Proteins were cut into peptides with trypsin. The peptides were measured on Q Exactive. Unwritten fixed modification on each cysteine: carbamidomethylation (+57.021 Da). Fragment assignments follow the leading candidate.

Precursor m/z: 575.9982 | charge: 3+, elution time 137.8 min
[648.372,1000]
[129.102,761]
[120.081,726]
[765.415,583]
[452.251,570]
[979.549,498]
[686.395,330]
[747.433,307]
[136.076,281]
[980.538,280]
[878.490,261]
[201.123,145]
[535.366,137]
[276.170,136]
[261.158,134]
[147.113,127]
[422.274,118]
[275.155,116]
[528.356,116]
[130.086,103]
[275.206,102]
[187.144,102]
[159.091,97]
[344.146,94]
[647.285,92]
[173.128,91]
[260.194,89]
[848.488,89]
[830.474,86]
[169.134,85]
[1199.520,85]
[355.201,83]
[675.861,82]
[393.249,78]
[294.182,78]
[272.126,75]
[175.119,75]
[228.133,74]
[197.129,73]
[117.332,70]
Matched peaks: 147.113 [y1] | 275.206 [y2] | 422.274 [y3] | 535.366 [y4] | 765.415 [y6] | 878.490 [y7] | 979.549 [y8] | 686.395 [y12 2+] | 355.201 [b3] | 452.251 [b4] | 275.155 [b5 2+] | 648.372 [b6] | 747.433 [b7] | 848.488 [b8] | 129.102 [y1-H2O] | 130.086 [y1-NH3] | 830.474 [b8-H2O] | 169.134 [int PV-CO] | 173.128 [int VT-CO] | 197.129 [int PV] | 201.123 [int VT] | 261.158 [int LF] | 276.170 [int FK] | 294.182 [int PPV] | 344.146 [int LDD] | 393.249 [int PPVV] | 120.081 [F immonium]
Sequences that fit: {"KPEPPVVTLDDLFKK": "99%"}
Monoisotopic mass: 1724.9713 Da | Error: +0.9 ppm | Protein: SAP domain containing protein (SHCRBa_024_F14_R_340, A0A059Q0D7) | Location: 686-700 | Observed mass: 1724.973 Da | Residues the ladder does not order: K1-E3